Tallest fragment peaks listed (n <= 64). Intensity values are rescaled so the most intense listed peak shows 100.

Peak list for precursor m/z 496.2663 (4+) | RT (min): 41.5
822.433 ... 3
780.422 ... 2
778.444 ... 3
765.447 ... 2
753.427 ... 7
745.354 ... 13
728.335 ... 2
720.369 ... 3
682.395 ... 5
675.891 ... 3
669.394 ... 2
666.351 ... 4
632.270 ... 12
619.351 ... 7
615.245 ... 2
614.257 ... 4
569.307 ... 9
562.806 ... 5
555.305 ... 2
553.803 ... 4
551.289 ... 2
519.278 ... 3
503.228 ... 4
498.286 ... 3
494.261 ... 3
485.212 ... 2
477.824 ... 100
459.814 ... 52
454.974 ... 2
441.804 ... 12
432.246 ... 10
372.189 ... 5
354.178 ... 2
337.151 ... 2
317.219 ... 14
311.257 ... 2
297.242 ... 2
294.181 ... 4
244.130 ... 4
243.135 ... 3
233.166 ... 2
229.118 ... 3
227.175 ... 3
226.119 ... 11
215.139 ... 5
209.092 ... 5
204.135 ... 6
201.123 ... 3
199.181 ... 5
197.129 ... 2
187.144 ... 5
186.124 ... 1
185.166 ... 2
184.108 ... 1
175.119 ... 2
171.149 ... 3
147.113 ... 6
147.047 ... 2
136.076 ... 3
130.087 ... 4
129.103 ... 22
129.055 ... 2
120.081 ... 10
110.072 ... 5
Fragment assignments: y1 +K = 147.113; y2 +G = 204.135; y3 +L = 317.219; y4 +D = 432.246; y5 +H = 569.307; y6 +I = 682.395; y7 +A = 753.427; y9^2 +NK = 498.286; y10^2 +E = 562.806; y11^2 +L = 619.351; y12^2 +L = 675.891; b2 +DK = 244.130; b3 +Q = 372.189; b4 +M = 503.228; b5 +E = 632.270; b6 +L = 745.354; y1-18 = 129.103; y1-17 = 130.087; y2-18 = 186.124; y5-18 = 551.289; y10-18^2 = 553.803; b2-18 = 226.119; b3-18 = 354.178; b4-18 = 485.212; b5-18 = 614.257; b5-17 = 615.245; b6-17 = 728.335; imm(H) = 110.072
Suggested sequence: DKQMELLENKAIHDLGK
Confidence: secure
Mods: none
Molecular formula: C85H144N24O28S
Precursor mass error: +2.9 ppm
Explained intensity: 40%
Protein match: Protein HTATIP2 (HTATIP2, Q9BUP3)
Position in protein: 219-235
Taxon: Homo sapiens
Residues whose order the peaks leave open: D1-K2, N9-K10

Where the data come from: The sample was sourced from Homo sapiens. The digesting enzyme was trypsin. Spectra were acquired by HCD fragmentation.